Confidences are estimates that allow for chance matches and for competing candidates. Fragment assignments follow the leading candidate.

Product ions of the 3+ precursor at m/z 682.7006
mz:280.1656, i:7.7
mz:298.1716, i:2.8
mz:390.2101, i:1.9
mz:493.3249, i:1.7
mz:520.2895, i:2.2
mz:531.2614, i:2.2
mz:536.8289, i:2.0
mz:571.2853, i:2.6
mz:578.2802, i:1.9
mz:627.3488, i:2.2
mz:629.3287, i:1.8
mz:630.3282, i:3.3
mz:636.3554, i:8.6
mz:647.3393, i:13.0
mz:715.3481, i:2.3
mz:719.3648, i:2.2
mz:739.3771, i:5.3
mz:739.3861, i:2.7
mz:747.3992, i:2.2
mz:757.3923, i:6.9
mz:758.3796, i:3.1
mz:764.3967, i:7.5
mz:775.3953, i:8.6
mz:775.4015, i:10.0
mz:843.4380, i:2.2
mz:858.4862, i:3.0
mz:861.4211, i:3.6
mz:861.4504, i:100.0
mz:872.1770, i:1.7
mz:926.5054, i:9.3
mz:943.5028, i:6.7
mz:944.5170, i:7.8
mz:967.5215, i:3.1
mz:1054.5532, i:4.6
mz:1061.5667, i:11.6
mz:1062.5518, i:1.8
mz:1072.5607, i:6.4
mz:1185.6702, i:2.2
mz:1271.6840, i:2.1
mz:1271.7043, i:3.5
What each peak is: y7 at 764.3967, y8 at 861.4504, y10 at 1061.5667, y12 at 1271.7043, y12²⁺ at 636.3554, b8 at 775.4015, y8-H2O at 843.4380, y12-H2O²⁺ at 627.3488, b6-H2O at 571.2853, b8-H2O at 757.3923, b10-H2O at 967.5215, b11-H2O at 1054.5532, int. PYSLSV at 647.3393
Peptide call: GAPYSLSVPISIPSSLSGWK
Probability: 90%
PTMs: none
Theoretical neutral mass: 2045.0833 Da
Matched intensity: 64%
Bond coverage: 4 of 19
Order not fixed by the main ion series: G1-V8, P9-I10, S11-I12, S14-K20

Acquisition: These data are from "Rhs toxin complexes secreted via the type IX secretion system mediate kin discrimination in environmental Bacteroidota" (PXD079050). The sample originates from Chryseobacterium nematophagum. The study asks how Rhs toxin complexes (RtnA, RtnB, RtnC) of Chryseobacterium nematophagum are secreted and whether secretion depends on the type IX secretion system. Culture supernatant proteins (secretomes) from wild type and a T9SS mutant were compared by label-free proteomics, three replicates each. Experimental condition: material: culture supernatant (secreted proteins); genotype: wild type; time: overnight culture; extract: TCA precipitation. The protease here was trypsin. Acquired on timsTOF HT.